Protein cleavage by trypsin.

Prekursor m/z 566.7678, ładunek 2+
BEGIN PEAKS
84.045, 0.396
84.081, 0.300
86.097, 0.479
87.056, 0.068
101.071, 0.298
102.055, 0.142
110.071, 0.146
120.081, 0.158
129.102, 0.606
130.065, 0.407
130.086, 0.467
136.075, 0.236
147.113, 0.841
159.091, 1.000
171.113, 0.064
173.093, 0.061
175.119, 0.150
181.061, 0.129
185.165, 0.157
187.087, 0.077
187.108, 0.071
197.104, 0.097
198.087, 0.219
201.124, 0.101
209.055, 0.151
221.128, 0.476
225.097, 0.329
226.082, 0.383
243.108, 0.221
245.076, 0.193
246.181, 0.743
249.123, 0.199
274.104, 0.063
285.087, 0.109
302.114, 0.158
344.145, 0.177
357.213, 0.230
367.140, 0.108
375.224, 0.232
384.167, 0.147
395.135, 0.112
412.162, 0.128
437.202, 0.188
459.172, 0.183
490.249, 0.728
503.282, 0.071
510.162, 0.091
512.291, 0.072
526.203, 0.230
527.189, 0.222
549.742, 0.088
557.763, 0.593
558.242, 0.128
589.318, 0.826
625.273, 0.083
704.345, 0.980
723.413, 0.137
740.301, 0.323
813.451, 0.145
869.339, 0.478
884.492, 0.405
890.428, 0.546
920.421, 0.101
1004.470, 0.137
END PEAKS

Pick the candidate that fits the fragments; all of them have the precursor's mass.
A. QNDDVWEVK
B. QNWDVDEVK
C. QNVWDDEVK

The answer is B. Matches among the b and y ions: 6 for A, 9 for B and 7 for C.

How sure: high, 99%
What each peak is: Imm-E-H2O (84.045), Imm-K-NH3 (84.081), Imm-N (87.056), a1 (101.071), Imm-E (102.055), y1-H2O (129.102), y1-NH3 (130.086), y1 (147.113), Imm-W (159.091), b2-H2O (225.097), b2-NH3 (226.082), b2 (243.108), int. DE (245.076), y2 (246.181), int. WD (302.114), int. VDE (344.145), y3-H2O (357.213), y3 (375.224), b3-NH3 (412.162), y7-NH3^2 (437.202), int. DVDE (459.172), y4 (490.249), b4-H2O (526.203), b4-NH3 (527.189), p-H2O^2 (557.763), y5 (589.318), b5-H2O (625.273), y6 (704.345), b6-H2O (740.301), b7-H2O (869.339), y7 (890.428), y8 (1004.470)